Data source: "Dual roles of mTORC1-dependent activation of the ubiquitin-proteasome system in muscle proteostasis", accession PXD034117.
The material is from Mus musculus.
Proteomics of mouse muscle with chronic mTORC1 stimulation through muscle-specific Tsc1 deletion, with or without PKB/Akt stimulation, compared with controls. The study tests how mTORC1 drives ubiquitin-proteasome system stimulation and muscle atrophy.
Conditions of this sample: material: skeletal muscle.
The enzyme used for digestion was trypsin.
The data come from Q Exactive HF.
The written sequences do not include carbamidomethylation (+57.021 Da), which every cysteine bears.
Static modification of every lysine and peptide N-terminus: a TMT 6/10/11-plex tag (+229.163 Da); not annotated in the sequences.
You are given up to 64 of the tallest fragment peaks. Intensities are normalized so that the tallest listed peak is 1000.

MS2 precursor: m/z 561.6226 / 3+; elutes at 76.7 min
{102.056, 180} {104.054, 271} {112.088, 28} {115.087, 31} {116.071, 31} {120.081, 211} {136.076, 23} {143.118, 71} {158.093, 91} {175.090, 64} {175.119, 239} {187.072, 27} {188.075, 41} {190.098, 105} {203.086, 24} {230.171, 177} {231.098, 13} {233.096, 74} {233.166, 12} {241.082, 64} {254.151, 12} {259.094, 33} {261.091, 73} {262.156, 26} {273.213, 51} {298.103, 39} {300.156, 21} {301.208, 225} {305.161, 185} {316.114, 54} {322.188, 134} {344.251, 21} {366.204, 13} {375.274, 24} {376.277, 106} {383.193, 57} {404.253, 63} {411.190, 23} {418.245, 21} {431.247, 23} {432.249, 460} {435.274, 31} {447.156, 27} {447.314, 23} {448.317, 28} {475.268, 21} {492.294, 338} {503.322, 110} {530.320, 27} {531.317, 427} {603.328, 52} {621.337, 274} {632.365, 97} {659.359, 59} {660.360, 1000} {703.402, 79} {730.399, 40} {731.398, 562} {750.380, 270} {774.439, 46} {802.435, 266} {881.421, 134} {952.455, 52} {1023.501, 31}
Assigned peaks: 102.06: imm(E) | 104.05: imm(M) | 112.09: imm(R-NH3) | 120.08: imm(F) | 158.09: y1-NH3 | 175.09: internal AM-CO | 175.12: y1 | 187.07: internal EG | 203.09: internal AM | 230.17: tag ion | 231.10: internal EE-CO | 233.10: internal ME-CO | 241.08: internal EE-H2O | 259.09: internal EE | 261.09: internal ME | 273.21: a1 | 298.10: internal EEG-H2O | 300.16: internal VEA | 301.21: b1 | 305.16: y2-NH3 | 316.11: internal EEG | 322.19: y2 | 404.25: a2 | 418.25: y3-NH3 | 432.25: b2 | 435.27: y3 | 447.16: internal MEEG | 475.27: y4-NH3 | 492.29: y4 | 503.32: a3 | 531.32: b3 | 603.33: y5-H2O | 621.34: y5 | 632.37: a4 | 660.36: b4 | 703.40: a5 | 731.40: b5 | 750.38: y6 | 774.44: a6 | 802.44: b6 | 881.42: y7 | 952.46: y8 | 1023.50: y9
Peptide: AMVEAAMEEGIFR
ID confidence: 99%
PTMs: only the fixed ones
Theoretical neutral mass: 1681.8371 Da
Precursor mass error: +5.3 ppm
Matched intensity: 89%
Bond coverage: 12 of 12
From protein: Voltage-dependent L-type calcium channel subunit alpha-1S (Cacna1s, Q02789)
Species: Mus musculus
Observed mass: 1681.846 Da